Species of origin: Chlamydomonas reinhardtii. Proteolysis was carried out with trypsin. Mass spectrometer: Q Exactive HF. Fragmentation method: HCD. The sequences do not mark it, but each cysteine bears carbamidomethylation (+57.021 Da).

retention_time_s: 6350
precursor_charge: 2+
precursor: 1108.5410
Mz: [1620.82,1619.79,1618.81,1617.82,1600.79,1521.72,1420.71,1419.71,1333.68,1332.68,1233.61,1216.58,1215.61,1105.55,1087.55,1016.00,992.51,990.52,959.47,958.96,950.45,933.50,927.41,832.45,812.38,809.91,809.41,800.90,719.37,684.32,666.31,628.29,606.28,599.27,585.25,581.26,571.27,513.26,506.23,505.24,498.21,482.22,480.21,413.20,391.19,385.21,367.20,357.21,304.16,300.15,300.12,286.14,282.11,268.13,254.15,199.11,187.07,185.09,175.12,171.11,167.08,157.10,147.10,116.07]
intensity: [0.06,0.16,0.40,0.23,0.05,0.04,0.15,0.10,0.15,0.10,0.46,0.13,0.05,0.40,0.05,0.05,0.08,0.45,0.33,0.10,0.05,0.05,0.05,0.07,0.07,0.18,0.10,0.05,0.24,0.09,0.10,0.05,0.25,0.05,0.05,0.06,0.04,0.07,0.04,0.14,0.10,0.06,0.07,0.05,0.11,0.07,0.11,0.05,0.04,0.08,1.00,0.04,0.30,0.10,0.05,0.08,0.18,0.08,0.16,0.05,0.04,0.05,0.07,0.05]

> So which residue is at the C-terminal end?
Arginine (R)

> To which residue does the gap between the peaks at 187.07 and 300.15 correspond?
Subtraction gives 113.08, which matches the residue mass of leucine or isoleucine (L/I) (113.08).

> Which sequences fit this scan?
EGLPSDPTSVQN[Deamidated]GTILTNSER
Probability correct: 0.99
Other possibilities: none

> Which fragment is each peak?
y1+ 175.12
y2+ 304.16
y3+ 391.19
y4+ 505.24
y5+ 606.28
y6+ 719.37
y7+ 832.45
y8+ 933.50
y9+ 990.52
y10+ 1105.55
y11+ 1233.61
y12+ 1332.68
y13+ 1419.71
y15+ 1617.82
y15++ 809.41
y18++ 958.96
b2+ 187.07
b3+ 300.15
b6+ 599.27
y11-H2O+ 1215.61
y11-NH3+ 1216.58
y15-NH3+ 1600.79
y18-NH3++ 950.45
b6-H2O+ 581.26
int(PS-CO) 157.10
int(PS-H2O) 167.08
int(GL) 171.11
int(PS) 185.09
int(PT) 199.11
int(PTS-H2O) 268.13
int(PSD-H2O) 282.11
int(PTS) 286.14
int(PSD) 300.12
int(PTSV) 385.21
int(LPSD) 413.20
int(PTSVQ) 513.26
int(PSDPTS) 585.25
int(PTSVQN[Deamidated]) 628.29
y15++ isotope 809.91
y12+ isotope 1333.68
y13+ isotope 1420.71
y15+ isotope 1618.81

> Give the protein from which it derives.
Dynein alpha chain, flagellar outer arm (ODA11, Q39610), residues 3332 to 3352 (other genes whose proteins hold it: 1).

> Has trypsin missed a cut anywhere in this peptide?
Zero missed sites.

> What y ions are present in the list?
y1, y2, y3, y4, y5, y6, y7, y8, y9, y10, y11, y12, y13, y15 and y18.

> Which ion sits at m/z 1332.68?
That's y12+ at m/z 1332.68, in other words the last 12 residues (VQNGTILTNSER), charge 1+.